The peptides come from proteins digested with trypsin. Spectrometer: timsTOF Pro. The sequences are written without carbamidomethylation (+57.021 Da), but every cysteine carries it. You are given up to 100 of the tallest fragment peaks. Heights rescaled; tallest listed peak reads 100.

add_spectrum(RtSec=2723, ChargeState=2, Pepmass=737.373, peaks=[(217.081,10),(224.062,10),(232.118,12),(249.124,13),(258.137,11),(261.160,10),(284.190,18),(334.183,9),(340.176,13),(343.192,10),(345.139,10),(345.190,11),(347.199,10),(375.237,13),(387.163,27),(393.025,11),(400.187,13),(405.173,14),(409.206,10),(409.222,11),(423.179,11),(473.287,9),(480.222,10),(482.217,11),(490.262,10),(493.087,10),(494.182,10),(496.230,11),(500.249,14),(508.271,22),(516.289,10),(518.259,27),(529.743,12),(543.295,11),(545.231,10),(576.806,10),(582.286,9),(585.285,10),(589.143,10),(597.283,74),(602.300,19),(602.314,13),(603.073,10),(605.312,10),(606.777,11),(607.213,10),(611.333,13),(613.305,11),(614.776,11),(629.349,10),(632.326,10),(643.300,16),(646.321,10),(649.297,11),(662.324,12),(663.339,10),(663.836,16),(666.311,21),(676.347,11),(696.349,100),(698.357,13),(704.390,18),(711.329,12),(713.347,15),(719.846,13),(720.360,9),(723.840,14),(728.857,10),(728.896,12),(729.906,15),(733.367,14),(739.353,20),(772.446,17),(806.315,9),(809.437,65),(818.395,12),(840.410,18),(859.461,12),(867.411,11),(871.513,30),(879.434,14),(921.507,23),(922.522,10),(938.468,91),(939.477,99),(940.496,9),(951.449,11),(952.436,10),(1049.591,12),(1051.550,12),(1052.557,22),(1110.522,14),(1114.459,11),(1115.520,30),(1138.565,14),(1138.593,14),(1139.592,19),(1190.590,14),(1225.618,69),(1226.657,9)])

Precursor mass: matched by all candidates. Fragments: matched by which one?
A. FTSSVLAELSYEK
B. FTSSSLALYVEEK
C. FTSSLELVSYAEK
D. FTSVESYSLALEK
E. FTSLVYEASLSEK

C fits best. b and y ions that find a matching peak: 6 for A, 6 for B, 11 for C, 4 for D and 5 for E.

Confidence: very strong, 99%
Identified fragments:
- y3, 347.20
- y5, 597.28
- y6, 696.35
- y7, 809.44
- y8, 938.47
- y9, 1051.55
- y10, 1138.59
- y11, 1225.62
- y11^2, 613.31
- y12^2, 663.84
- b2, 249.12
- b4, 423.18
- y2-18, 258.14
- b4-18, 405.17
- b5-18, 518.26
- b8-18, 859.46
- precursor-17^2, 728.86
- y8+i, 939.48
- y10+i, 1139.59